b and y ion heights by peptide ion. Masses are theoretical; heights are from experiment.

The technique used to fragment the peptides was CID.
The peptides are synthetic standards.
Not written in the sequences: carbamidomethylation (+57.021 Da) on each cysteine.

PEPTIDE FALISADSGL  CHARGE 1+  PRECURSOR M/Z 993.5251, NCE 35
332.197  80 (b3)
391.182  30 (y4)
445.281  150 (b4)
462.219  50 (y5)
532.313  140 (b5)
549.251  549 (y6)
603.350  310 (b6)
662.336  320 (y7)
718.377  599 (b7)
775.420  340 (y8)
805.409  759 (b8)
846.457  50 (y9)
862.430  999 (b9)

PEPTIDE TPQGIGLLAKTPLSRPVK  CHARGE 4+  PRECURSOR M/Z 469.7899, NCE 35
199.108  111 (b2)
342.554  28 (y9 3+)
366.233  55 (y10 3+)
384.188  28 (b4)
398.756  139 (y7 2+)
403.927  305 (y11 3+)
441.622  111 (y12 3+)
449.279  250 (y8 2+)
460.629  472 (y13 3+)
497.272  28 (b5)
498.324  111 (y14 3+)
511.975  83 (b15 3+)
513.327  194 (y9 2+)
517.331  749 (y15 3+)
540.824  83 (b11 2+)
544.326  111 (b16 3+)
548.846  389 (y10 2+)
554.293  999 (b6)
560.017  389 (y16 3+)
577.349  250 (b17 3+)
586.367  139 (y5)
589.351  55 (b12 2+)
592.368  444 (y17 3+)
605.388  305 (y11 2+)
667.377  139 (b7)
690.440  278 (y13 2+)
746.982  28 (y14 2+)
775.493  83 (y15 2+)
780.461  28 (b8)
796.504  111 (y7)
897.552  28 (y8)

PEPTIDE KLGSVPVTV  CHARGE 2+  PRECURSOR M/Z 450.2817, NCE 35
219.134  589 (y2)
242.186  20 (b2)
318.202  10 (y3)
341.218  10 (b7 2+)
386.240  60 (b4)
391.742  460 (b8 2+)
415.255  749 (y4)
485.308  809 (b5)
514.324  40 (y5)
582.361  20 (b6)
658.377  30 (y7)
681.429  999 (b7)
782.477  789 (b8)

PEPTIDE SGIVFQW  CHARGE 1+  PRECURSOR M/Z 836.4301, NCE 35
258.145  50 (b3)
333.156  170 (y2)
357.213  140 (b4)
480.224  370 (y3)
504.282  270 (b5)
579.293  130 (y4)
632.340  999 (b6)
692.377  20 (y5)

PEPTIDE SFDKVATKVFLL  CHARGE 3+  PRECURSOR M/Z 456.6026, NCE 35
132.102  40 (y1)
235.108  110 (b2)
245.186  50 (y2)
289.153  20 (b5 2+)
324.671  30 (b6 2+)
350.135  30 (b3)
360.736  50 (y6 2+)
375.195  30 (b7 2+)
392.254  30 (y3)
396.255  50 (y7 2+)
439.243  410 (b8 2+)
445.789  30 (y8 2+)
478.230  30 (b4)
488.777  120 (b9 2+)
509.837  10 (y9 2+)
562.311  120 (b10 2+)
567.350  400 (y10 2+)
577.298  60 (b5)
618.853  889 (b11 2+)
619.418  999 (y5)
640.884  50 (y11 2+)
648.335  70 (b6)
720.465  60 (y6)
749.383  80 (b7)
791.503  10 (y7)

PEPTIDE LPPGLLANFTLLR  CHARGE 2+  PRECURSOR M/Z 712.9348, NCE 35
211.144  20 (b2)
288.203  10 (y2)
365.218  20 (b4)
401.287  20 (y3)
478.302  80 (b5)
502.335  30 (y4)
591.386  110 (b6)
607.866  460 (y11 2+)
649.403  40 (y5)
656.393  999 (y12 2+)
662.424  70 (b7)
763.446  100 (y6)
776.466  10 (b8)
834.483  190 (y7)
923.535  20 (b9)
947.567  180 (y8)
1024.583  20 (b10)
1060.651  20 (y9)
1117.673  50 (y10)
1137.667  20 (b11)
1214.726  669 (y11)
1250.751  30 (b12)

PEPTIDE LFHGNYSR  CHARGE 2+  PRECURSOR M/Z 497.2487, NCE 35
261.160  20 (b2)
367.172  999 (y6 2+)
398.219  120 (b3)
425.214  10 (y3)
440.707  120 (y7 2+)
539.257  30 (y4)
596.279  270 (y5)
732.346  10 (b6)
733.338  140 (y6)

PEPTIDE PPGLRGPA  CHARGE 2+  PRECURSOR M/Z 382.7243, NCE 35
187.108  30 (y2)
195.113  20 (b2)
244.129  20 (y3)
285.672  10 (y6 2+)
289.674  20 (b6 2+)
334.198  999 (y7 2+)
338.200  40 (b7 2+)
365.218  50 (b4)
513.314  20 (y5)
521.319  10 (b5)
570.336  130 (y6)
667.389  390 (y7)

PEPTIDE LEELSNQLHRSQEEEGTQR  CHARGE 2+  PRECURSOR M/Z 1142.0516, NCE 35
372.177  24 (b3)
404.225  24 (y3)
461.247  602 (y4)
485.261  24 (b4)
572.293  96 (b5)
590.289  518 (y5)
678.816  24 (y11 2+)
686.336  24 (b6)
718.368  60 (b12 2+)
719.332  505 (y6)
735.358  60 (y12 2+)
782.889  48 (b13 2+)
799.388  96 (y13 2+)
814.394  36 (b7)
847.411  265 (b14 2+)
848.374  156 (y7)
856.409  156 (y14 2+)
899.925  72 (y15 2+)
911.932  96 (b15 2+)
927.478  36 (b8)
940.443  84 (b16 2+)
956.467  999 (y16 2+)
976.433  96 (y8)
990.966  132 (b17 2+)
1020.988  842 (y17 2+)
1054.996  193 (b18 2+)
1063.465  795 (y9)
1064.537  578 (b9)
1085.510  48 (y18 2+)
1219.566  84 (y10)
1220.638  397 (b10)
1307.670  60 (b11)
1356.625  48 (y11)
1435.729  120 (b12)
1469.709  24 (y12)
1564.771  518 (b13)
1693.814  421 (b14)
1822.857  602 (b15)
1879.878  48 (b16)
1980.926  12 (b17)

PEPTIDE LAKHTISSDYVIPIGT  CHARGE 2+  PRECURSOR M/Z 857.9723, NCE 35
387.224  360 (y4)
500.308  60 (y5)
608.322  10 (b11 2+)
664.414  80 (b6)
713.390  110 (b13 2+)
751.446  20 (b7)
762.440  30 (y7)
769.932  240 (b14 2+)
798.443  100 (b15 2+)
838.478  20 (b8)
953.505  50 (b9)
1051.531  20 (y10)
1116.568  30 (b10)
1215.637  120 (b11)
1328.721  999 (b12)

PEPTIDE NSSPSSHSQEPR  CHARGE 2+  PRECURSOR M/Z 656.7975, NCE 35
202.082  61 (b2)
272.172  510 (y2)
289.114  31 (b3)
377.186  20 (y6 2+)
401.214  71 (y3)
420.702  41 (y7 2+)
464.218  51 (y8 2+)
473.199  20 (b5)
512.744  999 (y9 2+)
521.215  20 (b10 2+)
529.273  92 (y4)
556.260  612 (y10 2+)
560.231  20 (b6)
569.742  31 (b11 2+)
599.776  214 (y11 2+)
616.305  255 (y5)
697.290  92 (b7)
753.364  245 (y6)
784.322  51 (b8)
840.396  163 (y7)
912.381  51 (b9)
927.428  92 (y8)
1024.481  662 (y9)
1041.423  438 (b10)
1111.513  61 (y10)
1138.476  20 (b11)

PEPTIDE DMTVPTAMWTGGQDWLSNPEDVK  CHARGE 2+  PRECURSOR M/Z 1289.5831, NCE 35
587.304  999 (y5)
701.346  285 (y6)
788.378  571 (y7)
847.369  71 (b8)
901.463  428 (y8)
1017.965  143 (y18 2+)
1033.448  214 (b9)
1087.542  428 (y9)
1134.496  143 (b10)
1166.549  143 (y21 2+)
1202.569  285 (y10)
1232.070  71 (y22 2+)
1387.649  285 (y12)
1444.670  571 (y13)
1491.624  214 (b14)
1545.718  785 (y14)
1677.704  143 (b15)
1731.797  642 (y15)
1790.788  214 (b16)
1862.838  214 (y16)
1877.820  143 (b17)
1991.863  214 (b18)

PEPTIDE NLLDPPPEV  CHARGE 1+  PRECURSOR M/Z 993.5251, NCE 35
344.182  50 (y3)
441.234  200 (y4)
538.287  999 (y5)
650.351  20 (b6)
653.314  80 (y6)
876.446  50 (b8)